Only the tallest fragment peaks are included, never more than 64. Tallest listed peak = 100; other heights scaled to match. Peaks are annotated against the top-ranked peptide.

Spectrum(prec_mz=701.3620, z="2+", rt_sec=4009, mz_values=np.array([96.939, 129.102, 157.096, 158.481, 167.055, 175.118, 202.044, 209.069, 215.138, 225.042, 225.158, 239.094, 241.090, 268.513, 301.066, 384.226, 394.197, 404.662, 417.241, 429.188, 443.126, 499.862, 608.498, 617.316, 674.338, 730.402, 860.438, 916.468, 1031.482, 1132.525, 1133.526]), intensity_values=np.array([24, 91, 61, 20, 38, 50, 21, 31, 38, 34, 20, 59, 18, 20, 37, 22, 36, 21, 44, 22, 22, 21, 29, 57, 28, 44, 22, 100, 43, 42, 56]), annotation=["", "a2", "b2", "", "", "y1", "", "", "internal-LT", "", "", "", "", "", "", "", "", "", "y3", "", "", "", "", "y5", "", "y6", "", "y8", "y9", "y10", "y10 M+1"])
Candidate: GVLTDGEIAELER
Probability: 0.99
Not ruled out: none in contention
Formula: C59H100N16O23; Precursor mass error: -3.8 ppm; Intensity explained: 53%; Protein match: Pseudouridine synthase (rluB, A0A0K2G9Z3); Taxon: Nitrospira moscoviensis; Order not shown by the fragments: G1-V2, G6-E7, A9-E10, L11-E12

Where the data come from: The sample comes from Nitrospira moscoviensis. Experimental condition: run type: fraction series; strain: M-1; genome: NZ_CP011801.1; material: cells; medium: NOB mineral salts medium with nitrite; setting: membrane bioreactor, steady state; extract: soluble protein fraction, high pH reversed-phase fractionated; fraction: high pH fraction 2. Protease for the digest: trypsin. The spectra were recorded on Q Exactive.